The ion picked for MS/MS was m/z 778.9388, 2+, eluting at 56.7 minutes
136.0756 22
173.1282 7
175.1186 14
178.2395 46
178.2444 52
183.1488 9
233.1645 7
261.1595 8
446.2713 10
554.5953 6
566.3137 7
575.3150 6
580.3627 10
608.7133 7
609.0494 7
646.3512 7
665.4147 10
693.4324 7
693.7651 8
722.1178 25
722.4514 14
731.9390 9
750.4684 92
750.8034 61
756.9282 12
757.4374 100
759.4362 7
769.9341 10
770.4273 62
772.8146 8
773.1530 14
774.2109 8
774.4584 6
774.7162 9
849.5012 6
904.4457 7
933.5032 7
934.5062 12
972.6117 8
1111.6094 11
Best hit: [Carbamyl]-GLSVREILAELTGR (prob. 0.30)
Observed mass: 1555.863 Da
Peaks accounted for:
| m/z | ion |
|---|---|
| 175.1186 | y(1) |
| 446.2713 | y(4) |
| 575.3150 | y(5) |
| 646.3512 | y(6) |
| 759.4362 | y(7) |
| 1111.6094 | b(10) |
| 769.9341 | precursor-H2O++ |
| 770.4273 | precursor-NH3++ |

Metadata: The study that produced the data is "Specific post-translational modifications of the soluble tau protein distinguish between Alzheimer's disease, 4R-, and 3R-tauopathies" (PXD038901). Derived from Homo sapiens. Sample conditions: material: post mortem brain cortex. Proteolysis was carried out with trypsin. The instrument was Orbitrap Fusion Lumos, and the fragmentation method was HCD.